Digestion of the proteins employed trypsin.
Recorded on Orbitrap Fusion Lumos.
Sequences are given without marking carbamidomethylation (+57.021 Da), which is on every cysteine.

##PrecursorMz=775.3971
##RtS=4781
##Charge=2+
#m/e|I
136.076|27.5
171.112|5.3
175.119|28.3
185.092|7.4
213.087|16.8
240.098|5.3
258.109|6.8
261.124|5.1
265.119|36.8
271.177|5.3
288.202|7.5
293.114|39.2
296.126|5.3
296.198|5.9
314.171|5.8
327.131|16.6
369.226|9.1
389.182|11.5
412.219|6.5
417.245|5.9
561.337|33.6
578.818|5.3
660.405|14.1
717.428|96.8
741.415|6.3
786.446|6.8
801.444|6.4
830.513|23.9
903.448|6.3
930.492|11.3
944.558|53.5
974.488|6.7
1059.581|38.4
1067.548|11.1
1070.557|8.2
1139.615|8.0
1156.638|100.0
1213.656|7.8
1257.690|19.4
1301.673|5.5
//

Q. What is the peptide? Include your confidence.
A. YETPDNLGVSSVLR
Reliability: near certain, 99%
Next best: none found

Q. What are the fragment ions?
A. Imm-Y (136.08); int(LG) (171.11); y1 (175.12); int(PD-CO) (185.09); int(PD) (213.09); a2 (265.12); y2-NH3 (271.18); y2 (288.20); b2 (293.11); int(PDN) (327.13); y5 (561.34); y11²⁺ (578.82); y6 (660.41); y7 (717.43); y8 (830.51); y9 (944.56); y10 (1059.58); y11-NH3 (1139.62); y11 (1156.64); y12 (1257.69)

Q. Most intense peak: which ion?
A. That peak, m/z 1156.638, is y11: the last 11 residues (PDNLGVSSVLR), charge 1+.

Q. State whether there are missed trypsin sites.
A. No missed cleavages.

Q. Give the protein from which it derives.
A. Peptidase M16 C-terminal domain-containing protein (g.27847, A0A1B6FJM8, Cuerna arida), residues 17 to 30.